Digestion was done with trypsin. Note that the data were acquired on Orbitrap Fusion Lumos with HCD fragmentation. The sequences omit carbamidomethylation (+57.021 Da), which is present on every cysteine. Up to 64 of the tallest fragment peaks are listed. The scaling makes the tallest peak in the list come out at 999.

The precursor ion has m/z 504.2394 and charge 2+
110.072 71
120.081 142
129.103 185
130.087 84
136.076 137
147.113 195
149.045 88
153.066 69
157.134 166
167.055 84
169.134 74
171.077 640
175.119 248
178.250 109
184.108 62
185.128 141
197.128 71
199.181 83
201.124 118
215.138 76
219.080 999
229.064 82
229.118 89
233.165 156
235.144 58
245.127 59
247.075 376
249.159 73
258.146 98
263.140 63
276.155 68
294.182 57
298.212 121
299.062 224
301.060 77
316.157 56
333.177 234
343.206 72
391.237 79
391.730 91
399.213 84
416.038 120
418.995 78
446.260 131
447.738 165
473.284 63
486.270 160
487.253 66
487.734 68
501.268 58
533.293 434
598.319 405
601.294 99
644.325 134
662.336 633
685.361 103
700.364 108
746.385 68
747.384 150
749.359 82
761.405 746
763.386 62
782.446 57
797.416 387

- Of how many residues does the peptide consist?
  It has 9 residues.

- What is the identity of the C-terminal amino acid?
  Lysine, written K.

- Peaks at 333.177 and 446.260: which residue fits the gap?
  Taking the difference yields 113.083, in agreement with leucine or isoleucine (L/I), residue mass 113.084.

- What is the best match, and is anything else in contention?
  DMVESLGEK - 99%

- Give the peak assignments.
  219.08 is a2, 761.41 is y7, 662.34 is y6, 533.29 is y5, 247.08 is b2, 333.18 is y3, 147.11 is y1, 129.10 is y1-H2O, 644.33 is y6-H2O, 446.26 is y4, 201.12 is SL internal, 258.15 is y2-H2O, 229.12 is VE internal, 130.09 is y1-NH3, 229.06 is b2-H2O, 276.16 is y2

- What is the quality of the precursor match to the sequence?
  Theory gives m/z 504.2393; the error is then +0.1 ppm.

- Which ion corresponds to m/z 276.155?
  m/z 276.155 represents y2, namely the last 2 residues (EK), charge 1+.

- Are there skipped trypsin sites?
  No, none.

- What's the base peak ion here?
  m/z 219.080 is a2: the first 2 residues (DM), charge 1+, minus CO.